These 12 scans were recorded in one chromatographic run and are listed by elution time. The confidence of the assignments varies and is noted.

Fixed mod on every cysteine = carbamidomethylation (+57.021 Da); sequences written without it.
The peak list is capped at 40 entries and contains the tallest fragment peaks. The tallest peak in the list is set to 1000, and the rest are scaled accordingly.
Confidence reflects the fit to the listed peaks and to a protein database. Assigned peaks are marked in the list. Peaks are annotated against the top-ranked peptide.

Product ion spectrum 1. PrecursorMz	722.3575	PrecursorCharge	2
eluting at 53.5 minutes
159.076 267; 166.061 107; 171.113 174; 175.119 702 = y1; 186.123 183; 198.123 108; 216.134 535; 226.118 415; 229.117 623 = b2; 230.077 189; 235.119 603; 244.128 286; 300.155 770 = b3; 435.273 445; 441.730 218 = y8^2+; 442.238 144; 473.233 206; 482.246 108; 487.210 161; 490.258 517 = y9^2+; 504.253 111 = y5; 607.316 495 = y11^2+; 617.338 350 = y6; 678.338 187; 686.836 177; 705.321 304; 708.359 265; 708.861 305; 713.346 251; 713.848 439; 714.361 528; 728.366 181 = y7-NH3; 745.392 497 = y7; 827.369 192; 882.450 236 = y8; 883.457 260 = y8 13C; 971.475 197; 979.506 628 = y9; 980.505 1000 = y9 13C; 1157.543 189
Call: LDAYPHQLSGGQR as its M+2 isotope [90%]
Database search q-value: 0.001; Measured neutral mass: 1442.700 Da (M+2 peak)

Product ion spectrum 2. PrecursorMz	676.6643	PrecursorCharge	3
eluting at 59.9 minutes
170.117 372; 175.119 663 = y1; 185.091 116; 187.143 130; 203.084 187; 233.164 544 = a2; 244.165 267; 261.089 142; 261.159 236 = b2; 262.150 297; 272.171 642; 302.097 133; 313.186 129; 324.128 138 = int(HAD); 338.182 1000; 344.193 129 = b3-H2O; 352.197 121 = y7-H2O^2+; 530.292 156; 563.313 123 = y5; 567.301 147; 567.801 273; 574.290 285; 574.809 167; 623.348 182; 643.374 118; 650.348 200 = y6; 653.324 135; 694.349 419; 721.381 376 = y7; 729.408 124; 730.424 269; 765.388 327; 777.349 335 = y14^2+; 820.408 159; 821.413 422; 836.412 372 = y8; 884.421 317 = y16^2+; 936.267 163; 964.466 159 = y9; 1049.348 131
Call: IFTLHADHEQN(+0.98)ASTSTVR [90%]
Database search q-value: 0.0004; Measured neutral mass: 2026.971 Da

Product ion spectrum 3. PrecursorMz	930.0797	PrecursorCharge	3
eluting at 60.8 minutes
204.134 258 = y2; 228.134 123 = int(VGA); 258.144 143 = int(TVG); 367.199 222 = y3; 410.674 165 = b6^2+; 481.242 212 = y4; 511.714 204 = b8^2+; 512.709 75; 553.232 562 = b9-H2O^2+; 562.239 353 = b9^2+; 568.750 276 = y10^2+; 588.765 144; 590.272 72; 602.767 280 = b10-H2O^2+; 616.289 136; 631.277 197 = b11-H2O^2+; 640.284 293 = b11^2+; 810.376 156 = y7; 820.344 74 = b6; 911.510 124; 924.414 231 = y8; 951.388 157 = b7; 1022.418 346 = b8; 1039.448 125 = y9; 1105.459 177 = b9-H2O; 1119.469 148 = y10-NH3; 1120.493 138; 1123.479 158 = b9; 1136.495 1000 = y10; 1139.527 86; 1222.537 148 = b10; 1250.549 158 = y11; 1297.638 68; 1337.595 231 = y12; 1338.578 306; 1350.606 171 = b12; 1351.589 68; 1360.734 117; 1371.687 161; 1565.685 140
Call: M(+15.99)VRQECMATVGAVSNPDNSNQNYGK as its M+2 isotope [55%]; M(+15.99)VRQECMATVGAVSN(+0.98)PDNSNQNYGK as its M+1 isotope [45%]
Deamidation and a 13C precursor both add about 1 Da.
Measured neutral mass: 2787.217 Da (M+2 peak)

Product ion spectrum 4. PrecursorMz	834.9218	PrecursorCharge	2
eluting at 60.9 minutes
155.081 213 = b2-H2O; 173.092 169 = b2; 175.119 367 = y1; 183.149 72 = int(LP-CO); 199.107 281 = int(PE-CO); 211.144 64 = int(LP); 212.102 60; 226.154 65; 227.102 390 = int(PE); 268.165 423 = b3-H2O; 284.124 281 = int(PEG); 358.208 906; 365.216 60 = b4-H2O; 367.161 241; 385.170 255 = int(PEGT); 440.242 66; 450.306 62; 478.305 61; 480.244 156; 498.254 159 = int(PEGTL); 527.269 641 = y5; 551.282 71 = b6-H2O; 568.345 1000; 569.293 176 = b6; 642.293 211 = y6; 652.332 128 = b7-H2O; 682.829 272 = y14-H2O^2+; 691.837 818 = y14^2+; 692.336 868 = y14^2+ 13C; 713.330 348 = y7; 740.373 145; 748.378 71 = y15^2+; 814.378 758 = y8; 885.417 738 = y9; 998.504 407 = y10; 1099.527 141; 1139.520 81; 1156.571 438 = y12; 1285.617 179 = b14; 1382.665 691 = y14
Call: ATLPEGTLATADSGAHR as its M+1 isotope [99%]
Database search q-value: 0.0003; Measured neutral mass: 1667.829 Da (M+1 peak)

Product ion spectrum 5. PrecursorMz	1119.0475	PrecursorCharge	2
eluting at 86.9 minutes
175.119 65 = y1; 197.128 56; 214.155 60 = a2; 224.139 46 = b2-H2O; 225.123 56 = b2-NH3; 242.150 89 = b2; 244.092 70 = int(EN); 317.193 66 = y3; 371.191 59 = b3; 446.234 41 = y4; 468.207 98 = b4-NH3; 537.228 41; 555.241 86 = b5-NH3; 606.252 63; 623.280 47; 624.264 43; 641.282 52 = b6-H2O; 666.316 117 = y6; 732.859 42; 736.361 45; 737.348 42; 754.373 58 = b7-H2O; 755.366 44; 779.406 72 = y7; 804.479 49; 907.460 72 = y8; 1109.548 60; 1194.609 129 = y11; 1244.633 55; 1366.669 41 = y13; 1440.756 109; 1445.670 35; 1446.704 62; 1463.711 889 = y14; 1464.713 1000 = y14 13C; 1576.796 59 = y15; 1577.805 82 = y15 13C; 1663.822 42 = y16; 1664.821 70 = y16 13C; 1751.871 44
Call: QLENSSLPGDSTVQLGYEAAR as its M+2 isotope [99%]
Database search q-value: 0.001; Measured neutral mass: 2236.080 Da (M+2 peak)

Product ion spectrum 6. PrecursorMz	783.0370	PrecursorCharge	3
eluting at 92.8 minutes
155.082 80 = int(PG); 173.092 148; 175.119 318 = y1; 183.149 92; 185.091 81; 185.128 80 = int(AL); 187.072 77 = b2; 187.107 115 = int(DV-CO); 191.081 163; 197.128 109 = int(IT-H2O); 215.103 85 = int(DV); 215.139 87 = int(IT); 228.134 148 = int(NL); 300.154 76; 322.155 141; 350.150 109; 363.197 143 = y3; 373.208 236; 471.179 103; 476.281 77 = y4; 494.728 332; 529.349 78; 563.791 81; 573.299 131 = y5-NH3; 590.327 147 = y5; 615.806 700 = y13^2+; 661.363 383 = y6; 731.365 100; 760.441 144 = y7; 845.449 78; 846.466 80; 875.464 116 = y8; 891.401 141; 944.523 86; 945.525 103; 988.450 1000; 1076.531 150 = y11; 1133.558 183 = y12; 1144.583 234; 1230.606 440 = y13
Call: GEMNSALAITEPGGGSDVANLSTR [90%]
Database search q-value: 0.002; Measured neutral mass: 2346.089 Da

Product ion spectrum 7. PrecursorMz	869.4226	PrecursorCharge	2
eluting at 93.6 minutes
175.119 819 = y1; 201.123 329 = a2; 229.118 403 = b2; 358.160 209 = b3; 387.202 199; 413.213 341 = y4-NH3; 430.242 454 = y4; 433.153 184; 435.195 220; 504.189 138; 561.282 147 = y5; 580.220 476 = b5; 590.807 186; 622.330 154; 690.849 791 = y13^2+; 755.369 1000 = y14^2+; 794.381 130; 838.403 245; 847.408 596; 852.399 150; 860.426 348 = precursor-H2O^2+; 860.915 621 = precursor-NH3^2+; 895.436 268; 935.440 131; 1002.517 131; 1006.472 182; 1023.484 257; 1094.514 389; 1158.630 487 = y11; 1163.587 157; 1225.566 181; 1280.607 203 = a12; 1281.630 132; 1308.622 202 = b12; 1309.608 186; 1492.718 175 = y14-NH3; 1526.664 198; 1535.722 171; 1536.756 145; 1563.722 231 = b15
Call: VEEAEGVNLITMPGTR plus a sodium ion in place of a proton (+21.982 Da), site not determined [40%]
Measured neutral mass: 1736.831 Da

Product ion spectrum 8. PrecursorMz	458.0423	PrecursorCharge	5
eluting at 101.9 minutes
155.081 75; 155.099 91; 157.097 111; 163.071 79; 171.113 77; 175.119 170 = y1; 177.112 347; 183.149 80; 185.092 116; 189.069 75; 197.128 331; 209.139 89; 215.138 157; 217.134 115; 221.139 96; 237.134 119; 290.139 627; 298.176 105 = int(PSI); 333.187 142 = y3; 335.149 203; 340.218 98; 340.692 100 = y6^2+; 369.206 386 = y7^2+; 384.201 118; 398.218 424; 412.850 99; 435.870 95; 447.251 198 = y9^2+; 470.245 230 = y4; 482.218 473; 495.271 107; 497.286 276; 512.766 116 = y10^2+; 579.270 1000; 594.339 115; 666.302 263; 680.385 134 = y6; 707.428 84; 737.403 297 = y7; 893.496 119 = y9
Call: IASYATAGLDPSIMGVGPIHASR as its M+2 isotope [90%]
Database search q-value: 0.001; Measured neutral mass: 2285.175 Da (M+2 peak)

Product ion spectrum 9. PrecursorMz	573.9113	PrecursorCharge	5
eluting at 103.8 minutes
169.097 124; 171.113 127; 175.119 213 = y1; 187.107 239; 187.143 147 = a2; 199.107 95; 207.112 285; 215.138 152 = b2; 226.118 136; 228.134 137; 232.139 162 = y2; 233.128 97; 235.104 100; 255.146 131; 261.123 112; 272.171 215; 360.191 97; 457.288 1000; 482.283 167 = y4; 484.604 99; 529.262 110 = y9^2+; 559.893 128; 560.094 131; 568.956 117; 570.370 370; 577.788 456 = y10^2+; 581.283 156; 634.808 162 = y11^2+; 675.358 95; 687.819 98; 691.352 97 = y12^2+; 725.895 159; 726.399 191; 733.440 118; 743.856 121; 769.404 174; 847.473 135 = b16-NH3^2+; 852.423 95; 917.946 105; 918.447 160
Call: LTGLLTLKDTEQAVLNPTACKDHLGR as its M+1 isotope [90%]
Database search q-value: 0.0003; Measured neutral mass: 2864.520 Da (M+1 peak)

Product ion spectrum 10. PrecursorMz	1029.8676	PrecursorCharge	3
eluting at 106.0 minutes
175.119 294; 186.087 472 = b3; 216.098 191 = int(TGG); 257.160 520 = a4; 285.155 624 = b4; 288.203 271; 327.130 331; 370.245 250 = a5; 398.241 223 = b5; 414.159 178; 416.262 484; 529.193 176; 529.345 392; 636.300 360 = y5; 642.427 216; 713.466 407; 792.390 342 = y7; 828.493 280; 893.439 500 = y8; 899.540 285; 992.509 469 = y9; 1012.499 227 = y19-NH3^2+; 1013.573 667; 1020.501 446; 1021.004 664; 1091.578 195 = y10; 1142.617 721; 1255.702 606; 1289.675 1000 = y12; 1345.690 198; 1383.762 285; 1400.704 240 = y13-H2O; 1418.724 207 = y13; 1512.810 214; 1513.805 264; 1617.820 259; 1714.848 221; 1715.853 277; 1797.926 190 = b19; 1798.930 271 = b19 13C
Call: GGAVLTGGKPHALGGTFFEPTVVTGVTQEMK as its M+1 isotope [90%]
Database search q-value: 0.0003; Measured neutral mass: 3086.581 Da (M+1 peak)

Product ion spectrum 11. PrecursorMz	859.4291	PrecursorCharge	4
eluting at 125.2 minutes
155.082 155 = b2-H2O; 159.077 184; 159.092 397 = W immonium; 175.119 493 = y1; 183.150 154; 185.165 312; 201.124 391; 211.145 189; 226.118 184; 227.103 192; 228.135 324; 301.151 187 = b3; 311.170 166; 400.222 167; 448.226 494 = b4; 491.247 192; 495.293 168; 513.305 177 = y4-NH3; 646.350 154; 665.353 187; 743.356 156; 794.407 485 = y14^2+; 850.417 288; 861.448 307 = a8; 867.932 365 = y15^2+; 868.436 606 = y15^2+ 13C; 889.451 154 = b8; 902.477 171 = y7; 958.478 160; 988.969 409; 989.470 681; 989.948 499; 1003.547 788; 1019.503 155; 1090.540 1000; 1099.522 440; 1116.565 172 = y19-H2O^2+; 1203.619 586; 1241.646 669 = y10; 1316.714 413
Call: ATQFIVNN(+0.98)PQASWEIFSATSPELQDELNKR [35%]; ATQFIVNNPQASWEIFSATSPELQDELNKR as its M+1 isotope [25%]; ATQFIVN(+0.98)NPQASWEIFSATSPELQDELNKR [25%]
Deamidation and a 13C precursor both add about 1 Da.
Measured neutral mass: 3433.687 Da

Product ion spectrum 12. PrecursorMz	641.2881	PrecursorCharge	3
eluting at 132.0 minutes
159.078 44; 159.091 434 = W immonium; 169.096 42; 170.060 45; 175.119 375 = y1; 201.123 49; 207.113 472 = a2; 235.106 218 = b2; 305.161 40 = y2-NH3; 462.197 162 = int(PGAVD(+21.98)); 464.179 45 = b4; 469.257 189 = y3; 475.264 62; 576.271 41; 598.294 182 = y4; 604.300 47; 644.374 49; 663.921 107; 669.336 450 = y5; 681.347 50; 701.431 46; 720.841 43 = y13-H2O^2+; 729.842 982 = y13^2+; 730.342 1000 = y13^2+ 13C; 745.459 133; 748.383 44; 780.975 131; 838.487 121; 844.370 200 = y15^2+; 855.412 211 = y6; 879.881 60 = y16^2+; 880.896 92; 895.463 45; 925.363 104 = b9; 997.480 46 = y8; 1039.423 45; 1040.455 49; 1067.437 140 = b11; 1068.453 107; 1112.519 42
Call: YANDPGAVDAAWAEFFR and a sodium ion in place of a proton (+21.982 Da), position not fixed by the fragments [90%]
Measured neutral mass: 1920.842 Da

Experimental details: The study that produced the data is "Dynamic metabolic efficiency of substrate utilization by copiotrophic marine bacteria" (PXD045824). The study's record names Alteromonas macleodii and Ruegeria pomeroyi DSS-3. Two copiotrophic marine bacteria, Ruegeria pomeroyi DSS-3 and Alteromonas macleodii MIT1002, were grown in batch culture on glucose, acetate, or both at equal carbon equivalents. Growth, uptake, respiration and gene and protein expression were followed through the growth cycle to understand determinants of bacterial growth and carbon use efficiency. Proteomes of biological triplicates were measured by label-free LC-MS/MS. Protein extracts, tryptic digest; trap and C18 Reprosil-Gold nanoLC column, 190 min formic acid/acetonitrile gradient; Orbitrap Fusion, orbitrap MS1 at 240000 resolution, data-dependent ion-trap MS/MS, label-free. Peptides were produced with trypsin as the protease. Instrument: Orbitrap Fusion.